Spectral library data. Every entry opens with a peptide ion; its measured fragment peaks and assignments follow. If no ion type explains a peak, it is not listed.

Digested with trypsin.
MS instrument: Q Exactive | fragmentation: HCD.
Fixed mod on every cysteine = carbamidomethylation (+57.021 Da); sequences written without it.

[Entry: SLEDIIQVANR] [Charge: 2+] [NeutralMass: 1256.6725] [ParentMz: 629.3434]
# Peak m/z	abundance	Annotation
87.056	46	immonium N
101.071	106	immonium Q
102.055	90	immonium E
143.118	54	int VA-28
171.113	47	int VA
173.128	999	a2
175.119	182	y1
183.113	40	b2-18
201.123	559	b2
217.082	57	int ED-28
227.066	42	int ED-18
228.134	70	int QV
242.150	80	int IQ
243.133	47	int LE
245.077	118	int ED
289.162	93	y2
312.154	55	b3-18
330.167	98	b3
360.199	220	y3
427.178	62	b4-18
445.192	245	b4
459.267	175	y4
530.284	60	a5
540.266	53	b5-18
558.275	72	b5
570.305	47	y5-17
587.326	372	y5
700.410	607	y6
813.491	165	y7
928.521	212	y8
1057.562	182	y9
Match confidence: 99%

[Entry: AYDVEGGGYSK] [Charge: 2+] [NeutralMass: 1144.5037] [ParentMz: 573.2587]
# Peak m/z	abundance	Annotation
84.081	20	immonium K-17
88.040	88	immonium D
102.055	25	immonium E
129.102	28	y1-18
130.086	27	y1-17
136.076	671	immonium Y
147.113	34	y1
187.107	129	int DV-28
207.113	999	a2
215.102	23	int DV
217.096	75	b2-18
234.145	94	y2
235.107	237	b2
279.098	145	int YD
286.140	20	int VEG
350.134	482	b3
397.208	30	y3
421.206	20	a4
449.206	20	b4
454.226	24	y4
511.251	28	y5
568.272	241	y6
679.302	102	y7-18
697.315	289	y7
796.382	179	y8
911.413	282	y9
Match confidence: 99%

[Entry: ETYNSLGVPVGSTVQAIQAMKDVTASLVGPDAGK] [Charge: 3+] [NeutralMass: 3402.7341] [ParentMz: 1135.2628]
# Peak m/z	abundance	Annotation
202.082	65	int NS
213.086	94	b2-18
275.171	179	y3
278.113	153	int YN
376.149	85	b3-18
487.251	216	y5
490.184	64	b4-18
544.272	835	y6
577.222	162	b5-18
643.340	206	y7
690.303	89	b6-18
747.327	148	b7-18
748.317	97	b7-17
756.427	90	y8
765.337	70	b7
843.454	156	y9
846.397	110	b8-18
847.383	147	b8-17
864.408	92	b8
914.495	76	y10
1015.544	125	y11
1114.609	75	y12
1172.616	111	y24^2
1229.630	120	y13
1261.680	75	y26-18^2
1270.678	999	y26^2
1272.126	79	b25-18^2
1348.719	203	y28^2
1357.729	102	y14
1488.761	92	y15
1559.806	134	y16
1670.840	62	y17-17
1687.863	131	y17
1800.935	91	y18
1871.998	82	y19
Match confidence: 90%

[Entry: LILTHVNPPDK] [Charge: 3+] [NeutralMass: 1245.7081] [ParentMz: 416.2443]
# Peak m/z	abundance	Annotation
110.071	255	immonium H
129.102	999	y1-18
130.087	168	y1-17
147.112	216	y1
199.180	571	a2
227.174	132	b2
352.200	80	int LTH
359.193	66	y3
403.711	231	y7^2
438.234	38	y4-18
454.234	123	y8^2
456.245	277	y4
510.776	95	y9^2
570.289	163	y5
669.353	188	y6
806.412	42	y7
Match confidence: 99%

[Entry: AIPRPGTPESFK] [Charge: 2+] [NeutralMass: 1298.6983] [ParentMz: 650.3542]
# Peak m/z	abundance	Annotation
120.081	530	immonium F
129.102	629	y1-18
130.086	397	y1-17
147.113	709	y1
157.133	999	a2
185.129	210	b2
254.160	64	int PR
277.154	118	y2-17
294.180	305	y2
381.217	238	y3
558.295	691	y10^2
607.308	132	y5
641.347	456	prec-18^2
693.412	139	b7
862.427	187	y8
919.498	279	b9
988.514	61	b10-18
1006.533	162	b10
1115.579	415	y10
1125.601	148	a11
1153.601	134	b11
Match confidence: 99%